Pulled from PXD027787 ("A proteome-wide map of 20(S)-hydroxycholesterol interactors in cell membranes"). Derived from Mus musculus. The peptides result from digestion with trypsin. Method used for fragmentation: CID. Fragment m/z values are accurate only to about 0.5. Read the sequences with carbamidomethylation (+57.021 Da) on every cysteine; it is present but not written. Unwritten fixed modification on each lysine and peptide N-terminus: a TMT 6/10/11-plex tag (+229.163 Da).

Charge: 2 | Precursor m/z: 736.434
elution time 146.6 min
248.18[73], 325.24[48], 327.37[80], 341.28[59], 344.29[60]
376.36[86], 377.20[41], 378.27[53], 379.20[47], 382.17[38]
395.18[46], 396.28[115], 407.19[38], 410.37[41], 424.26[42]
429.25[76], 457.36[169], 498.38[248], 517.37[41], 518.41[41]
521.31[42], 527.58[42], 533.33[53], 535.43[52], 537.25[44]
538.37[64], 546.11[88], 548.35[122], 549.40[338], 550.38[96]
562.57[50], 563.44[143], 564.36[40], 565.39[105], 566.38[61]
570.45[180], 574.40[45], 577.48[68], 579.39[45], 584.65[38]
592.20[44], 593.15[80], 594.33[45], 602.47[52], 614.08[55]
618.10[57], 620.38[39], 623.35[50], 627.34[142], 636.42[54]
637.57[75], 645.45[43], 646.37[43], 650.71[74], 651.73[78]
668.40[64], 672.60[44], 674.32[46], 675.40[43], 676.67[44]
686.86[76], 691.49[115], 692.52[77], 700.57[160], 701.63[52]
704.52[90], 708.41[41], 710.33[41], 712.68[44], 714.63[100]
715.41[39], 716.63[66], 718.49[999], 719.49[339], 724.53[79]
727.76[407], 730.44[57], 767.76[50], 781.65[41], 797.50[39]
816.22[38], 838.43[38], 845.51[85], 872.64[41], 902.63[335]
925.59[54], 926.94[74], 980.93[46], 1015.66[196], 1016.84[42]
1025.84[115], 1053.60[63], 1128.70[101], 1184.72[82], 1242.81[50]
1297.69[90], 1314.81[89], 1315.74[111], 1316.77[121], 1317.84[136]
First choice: NLLGLGQQMLR
Certainty: very strong, 99%
Other contenders: none close
Modifications: only the fixed ones; Molecular formula: C61[13C]4H115N18[15N]O17S; Theoretical neutral mass: 1470.8544 Da; Explained intensity: 22%; Cleavages seen: 9 of 10; Order not shown by the fragments: L5-G6
Peak identities: b1 at 344.29 | b2 at 457.36 | b3 at 570.45 | b4 at 627.34 | precursor-H2O^2+ at 727.76 | b6 at 797.50 | y7 at 845.51 | y8 at 902.63 | b7 at 925.59 | y9 at 1015.66 | y9 13C at 1016.84 | b8 at 1053.60 | y10 at 1128.70 | b9 at 1184.72 | b10 at 1297.69